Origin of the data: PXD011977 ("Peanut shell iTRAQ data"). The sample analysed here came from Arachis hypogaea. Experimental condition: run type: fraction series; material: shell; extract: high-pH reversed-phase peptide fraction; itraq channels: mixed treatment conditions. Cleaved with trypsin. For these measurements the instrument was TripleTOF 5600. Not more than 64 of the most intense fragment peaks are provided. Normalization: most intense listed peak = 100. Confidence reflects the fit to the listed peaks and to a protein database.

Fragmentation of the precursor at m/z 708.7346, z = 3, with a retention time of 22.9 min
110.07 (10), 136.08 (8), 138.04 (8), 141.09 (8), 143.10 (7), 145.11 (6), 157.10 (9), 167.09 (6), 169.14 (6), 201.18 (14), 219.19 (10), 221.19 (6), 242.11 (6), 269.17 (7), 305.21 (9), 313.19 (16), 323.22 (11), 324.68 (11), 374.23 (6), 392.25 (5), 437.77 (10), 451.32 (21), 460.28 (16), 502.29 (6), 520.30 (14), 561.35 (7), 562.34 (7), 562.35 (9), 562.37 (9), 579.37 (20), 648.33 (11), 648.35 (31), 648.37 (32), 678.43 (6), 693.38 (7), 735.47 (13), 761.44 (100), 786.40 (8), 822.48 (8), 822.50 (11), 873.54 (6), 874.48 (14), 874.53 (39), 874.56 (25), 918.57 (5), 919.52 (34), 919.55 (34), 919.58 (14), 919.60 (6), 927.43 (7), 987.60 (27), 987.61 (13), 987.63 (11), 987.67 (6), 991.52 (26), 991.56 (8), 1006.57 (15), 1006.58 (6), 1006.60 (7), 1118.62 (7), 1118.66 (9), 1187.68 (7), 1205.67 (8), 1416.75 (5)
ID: [+304.2054]-SQQLILMSPSGVQK[+304.2054] - 0.99
Formula: C79[13C]14H162N24[15N]2O27S
Explained intensity: 45%
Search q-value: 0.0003
Taxon: Arachis hypogaea
Measured neutral mass: 2123.182 Da
Order taken from the database: none
Fragment assignments:
  157.10 GV internal
  242.11 PSG internal
  392.25 b1
  451.32 y1
  460.28 y6++
  502.29 b2-H2O
  520.30 b2
  562.35 y2-NH3
  579.37 y2
  648.37 b3
  678.43 y3
  735.47 y4
  761.44 b4
  822.50 y5
  874.53 b5
  919.55 y6
  987.61 b6
  1006.58 y7
  1118.66 b7
  1187.68 b8-H2O
  1205.67 b8